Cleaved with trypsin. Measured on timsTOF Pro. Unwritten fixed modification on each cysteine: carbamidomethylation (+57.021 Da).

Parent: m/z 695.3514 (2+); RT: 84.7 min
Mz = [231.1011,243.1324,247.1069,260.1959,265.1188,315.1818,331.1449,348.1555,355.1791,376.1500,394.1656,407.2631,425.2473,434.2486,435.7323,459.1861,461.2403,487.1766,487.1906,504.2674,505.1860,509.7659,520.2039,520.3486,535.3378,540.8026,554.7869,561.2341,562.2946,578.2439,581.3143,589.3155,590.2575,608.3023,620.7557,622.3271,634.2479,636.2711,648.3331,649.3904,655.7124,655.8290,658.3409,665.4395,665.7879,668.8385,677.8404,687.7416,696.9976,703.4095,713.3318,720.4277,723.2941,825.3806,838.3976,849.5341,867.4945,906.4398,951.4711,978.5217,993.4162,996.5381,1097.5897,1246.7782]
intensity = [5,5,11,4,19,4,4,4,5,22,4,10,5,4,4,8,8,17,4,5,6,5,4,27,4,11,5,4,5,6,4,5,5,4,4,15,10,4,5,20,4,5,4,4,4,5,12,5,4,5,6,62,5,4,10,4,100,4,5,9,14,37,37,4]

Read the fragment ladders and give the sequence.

Precursor: m/z 695.3514; charge: 2+; neutral mass: 1388.688 Da.

Beginning at water plus a proton (19.018), read the y ions from the C-terminus:
y2 260.1959: +241.1781 = a gap consistent with K + L/I
y3 407.2631: +147.0672 = F
y4 520.3486: +113.0855 = L/I
y5 649.3904: +129.0418 = E
y6 720.4277: +71.0373 = A
y7 867.4945: +147.0668 = F
y8 996.5381: +129.0436 = E
y9 1097.5897: +101.0516 = T
End of the y ladder to MH+: 292.11 = a gap consistent with E + Y

Putting the steps together: <gap 292.11>TEFAELF<gap 241.1781>. This is not a full sequence. Read L as L or I.

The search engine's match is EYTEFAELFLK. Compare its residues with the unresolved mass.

EY accounts for the 292.11 gap (calc. 292.106).
LK accounts for the 241.1781 gap (calc. 241.179).
Whole peptide: calculated 1388.686 Da, measured 1388.688.

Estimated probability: 99%
Fragment annotation: y2 at 260.1959; y3 at 407.2631; y4 at 520.3486; y5 at 649.3904; y6 at 720.4277; y7 at 867.4945; y7^2 at 434.2486; y8 at 996.5381; y9 at 1097.5897; y7-H2O^2 at 425.2473; y8-H2O at 978.5217; b3-H2O at 376.1500; b4-H2O at 505.1860; b6-H2O at 723.2941; a2 at 265.1188; int EL at 243.1324; int EFA at 348.1555; int FAEL at 461.2403